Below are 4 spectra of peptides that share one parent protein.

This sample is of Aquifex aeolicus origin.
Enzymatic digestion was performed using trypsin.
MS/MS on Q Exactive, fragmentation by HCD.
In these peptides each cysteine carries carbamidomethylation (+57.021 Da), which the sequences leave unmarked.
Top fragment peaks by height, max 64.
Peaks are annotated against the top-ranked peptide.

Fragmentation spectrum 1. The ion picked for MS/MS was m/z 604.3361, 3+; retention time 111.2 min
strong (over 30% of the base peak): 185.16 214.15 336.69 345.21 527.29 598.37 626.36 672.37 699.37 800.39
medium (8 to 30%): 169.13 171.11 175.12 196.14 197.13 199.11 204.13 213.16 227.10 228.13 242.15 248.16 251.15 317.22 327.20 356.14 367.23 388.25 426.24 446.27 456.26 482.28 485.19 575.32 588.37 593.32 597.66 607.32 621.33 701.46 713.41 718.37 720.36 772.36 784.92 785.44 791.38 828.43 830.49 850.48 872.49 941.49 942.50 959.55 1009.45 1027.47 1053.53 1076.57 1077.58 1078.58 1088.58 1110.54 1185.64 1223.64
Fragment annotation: 204.13 y2; 317.22 y3; 388.25 y4; 588.37 y6; 701.46 y7; 830.49 y8; 959.55 y9; 1088.58 y10; 1185.64 y11; 593.32 y11^2; 456.26 b4; 527.29 b5; 626.36 b6; 1110.54 b10; 1223.64 b11; 598.37 a6; 242.15 int. AIG; 356.14 int. PEE; 367.23 int. VAVP; 485.19 int. PEEE
Candidates, best first:
1. RAEVAVPEEELSLAIGK, 99%
Looks chimeric with: LVCPEHGFSIPELSAR [z=3] - 175.12 y1; 213.16 b2; 446.27 y4; 575.32 y5; 672.37 y6; 872.49 y8; 1076.57 y10

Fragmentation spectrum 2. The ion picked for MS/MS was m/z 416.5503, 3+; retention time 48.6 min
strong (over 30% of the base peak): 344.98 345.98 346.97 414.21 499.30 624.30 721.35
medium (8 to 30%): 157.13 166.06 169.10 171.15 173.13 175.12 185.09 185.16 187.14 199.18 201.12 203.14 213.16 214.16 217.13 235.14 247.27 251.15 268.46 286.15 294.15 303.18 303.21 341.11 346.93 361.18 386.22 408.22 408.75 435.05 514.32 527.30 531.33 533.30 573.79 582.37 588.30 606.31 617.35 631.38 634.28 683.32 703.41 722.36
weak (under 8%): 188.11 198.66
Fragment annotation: 408.22 y3; 624.30 y5; 721.35 y6; 361.18 y6^2; 286.15 b2; 414.21 b3; 527.30 b4; 386.22 a3; 499.30 a4
Candidates, best first:
1. REQLPTDNFK, 98%

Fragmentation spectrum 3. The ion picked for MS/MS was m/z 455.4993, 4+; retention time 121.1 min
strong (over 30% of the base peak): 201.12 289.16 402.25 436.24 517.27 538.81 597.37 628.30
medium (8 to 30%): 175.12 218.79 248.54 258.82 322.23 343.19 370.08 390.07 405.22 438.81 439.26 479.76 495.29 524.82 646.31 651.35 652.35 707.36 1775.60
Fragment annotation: 175.12 y1; 289.16 y2; 402.25 y3; 517.27 y4; 646.31 y5; 495.29 b8^2; 538.81 b9^2; 628.30 y5-H2O; 201.12 int. IS; 439.26 int. PLDI
Candidates, best first:
1. KFKFPLDISPEDLNR, 99%

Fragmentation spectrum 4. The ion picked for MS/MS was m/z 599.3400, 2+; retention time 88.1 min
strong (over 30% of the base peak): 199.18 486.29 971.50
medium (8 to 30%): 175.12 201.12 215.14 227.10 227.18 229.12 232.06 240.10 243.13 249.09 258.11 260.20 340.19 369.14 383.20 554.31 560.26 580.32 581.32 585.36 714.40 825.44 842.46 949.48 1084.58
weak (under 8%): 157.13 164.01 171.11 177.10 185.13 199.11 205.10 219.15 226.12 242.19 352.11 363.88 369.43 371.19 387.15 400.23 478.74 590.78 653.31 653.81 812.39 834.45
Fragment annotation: 260.20 y2; 486.29 y4; 585.36 y5; 714.40 y6; 842.46 y7; 971.50 y8; 1084.58 y9; 227.18 b2; 242.19 y2-H2O; 825.44 y7-NH3; 199.18 a2; 199.11 int. PE-CO; 201.12 int. EV-CO; 215.14 int. LE-CO; 227.10 int. PE; 229.12 int. EV; 240.10 int. EQ-H2O; 243.13 int. LE; 258.11 int. EQ; 340.19 int. PEI; 369.14 int. EQE-H2O; 371.19 int. LEQ; 387.15 int. EQE
Candidates, best first:
1. LLEQEVPEIK, 99%

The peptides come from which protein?
Transcription termination/antitermination protein NusA (nusA, O66618).

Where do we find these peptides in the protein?
KFKFPLDISPEDLNR (67-81), REQLPTDNFK (142-151), LLEQEVPEIK (185-194), RAEVAVPEEELSLAIGK (281-297).

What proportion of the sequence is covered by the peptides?
Of 337 residues, they cover 52 (15%).